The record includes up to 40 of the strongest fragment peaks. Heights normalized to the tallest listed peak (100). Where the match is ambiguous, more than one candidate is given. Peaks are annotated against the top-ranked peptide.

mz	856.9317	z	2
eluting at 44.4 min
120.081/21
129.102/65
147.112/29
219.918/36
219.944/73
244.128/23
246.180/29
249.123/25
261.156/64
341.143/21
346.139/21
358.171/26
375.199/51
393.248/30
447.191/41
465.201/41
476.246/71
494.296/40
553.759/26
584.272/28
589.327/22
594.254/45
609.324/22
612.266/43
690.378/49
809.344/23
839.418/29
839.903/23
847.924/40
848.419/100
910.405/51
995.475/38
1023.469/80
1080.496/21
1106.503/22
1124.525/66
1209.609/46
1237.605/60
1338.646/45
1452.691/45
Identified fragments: 129.102 [y1-H2O], 147.112 [y1], 244.128 [y2-NH3], 261.156 [y2], 358.171 [y3-NH3], 375.199 [y3], 447.191 [b8-NH3^2], 476.246 [y4], 553.759 [b10-H2O^2], 589.327 [y5], 690.378 [y6], 809.344 [b7], 847.924 [prec-H2O^2], 848.419 [prec-NH3^2], 910.405 [b8], 995.475 [a9], 1023.469 [b9], 1106.503 [b10-H2O], 1124.525 [b10], 1209.609 [a11], 1237.605 [b11], 1338.646 [b12], 1452.691 [b13]
Possible identities: {"RDETGSYTITLTNNK": "90%"}
PTMs: none
Calculated mass: 1711.8377 Da
Precursor mass error: +6.5 ppm
Explained intensity: 66%
Backbone bonds with an ion: 8 of 14
Taxon: Drosophila melanogaster
Observed mass: 1711.849 Da

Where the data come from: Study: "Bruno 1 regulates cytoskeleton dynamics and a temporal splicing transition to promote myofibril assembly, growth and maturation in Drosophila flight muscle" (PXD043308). Source species: Drosophila melanogaster. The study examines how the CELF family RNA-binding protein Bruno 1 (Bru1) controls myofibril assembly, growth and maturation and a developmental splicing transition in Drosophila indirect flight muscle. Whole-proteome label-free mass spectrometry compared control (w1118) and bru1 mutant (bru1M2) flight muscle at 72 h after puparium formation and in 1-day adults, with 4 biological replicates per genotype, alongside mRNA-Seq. Enzymatic digestion was performed using trypsin. Instrument used: Q Exactive HF. Fragmentation used: HCD.